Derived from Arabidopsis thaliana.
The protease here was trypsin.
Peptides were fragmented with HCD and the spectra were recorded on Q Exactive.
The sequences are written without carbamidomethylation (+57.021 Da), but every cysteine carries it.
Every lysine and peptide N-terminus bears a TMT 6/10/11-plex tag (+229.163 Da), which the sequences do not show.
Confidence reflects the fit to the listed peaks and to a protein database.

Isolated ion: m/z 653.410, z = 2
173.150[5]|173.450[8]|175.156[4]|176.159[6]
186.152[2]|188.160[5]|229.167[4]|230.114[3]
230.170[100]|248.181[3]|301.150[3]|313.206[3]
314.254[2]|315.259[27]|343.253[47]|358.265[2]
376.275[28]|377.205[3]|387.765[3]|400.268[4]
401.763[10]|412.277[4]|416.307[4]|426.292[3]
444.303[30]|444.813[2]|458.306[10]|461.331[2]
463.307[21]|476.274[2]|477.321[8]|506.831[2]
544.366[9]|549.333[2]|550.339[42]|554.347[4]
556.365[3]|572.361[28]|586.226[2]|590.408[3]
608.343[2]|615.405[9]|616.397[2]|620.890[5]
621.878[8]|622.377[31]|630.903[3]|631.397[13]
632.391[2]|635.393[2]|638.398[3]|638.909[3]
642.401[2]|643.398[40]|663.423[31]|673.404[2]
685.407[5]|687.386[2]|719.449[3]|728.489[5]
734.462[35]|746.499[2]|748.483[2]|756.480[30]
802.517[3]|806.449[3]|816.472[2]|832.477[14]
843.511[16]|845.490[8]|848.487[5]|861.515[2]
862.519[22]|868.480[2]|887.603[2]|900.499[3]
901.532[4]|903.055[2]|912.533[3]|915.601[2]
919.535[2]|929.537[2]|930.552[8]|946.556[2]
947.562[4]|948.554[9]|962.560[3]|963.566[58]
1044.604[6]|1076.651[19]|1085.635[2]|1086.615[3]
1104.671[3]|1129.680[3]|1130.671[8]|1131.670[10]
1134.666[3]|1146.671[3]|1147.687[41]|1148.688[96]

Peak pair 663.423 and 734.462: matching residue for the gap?
Subtraction gives 71.039, which matches the residue mass of alanine (A) (71.037).

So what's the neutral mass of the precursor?
In daltons, 1304.805, from (m/z − 1.00728) × 2.

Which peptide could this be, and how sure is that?
LTQALSSK
Est. probability: 99%

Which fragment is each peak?
mz,ion
230.170,cleaved tag
963.566,y7
343.253,b1
550.339,y3
643.398,b4
734.462,y5
663.423,y4
756.480,b5
444.303,b2
376.275,y1
572.361,b3
315.259,a1
862.519,y6
463.307,y2
843.511,b6
544.366,a3
615.405,a4
845.490,y6-NH3
930.552,b7
728.489,a5
416.307,a2
554.347,b3-H2O
301.150,internal TQA
912.533,b7-H2O
230.114,internal TQ
426.292,b2-H2O
358.265,y1-H2O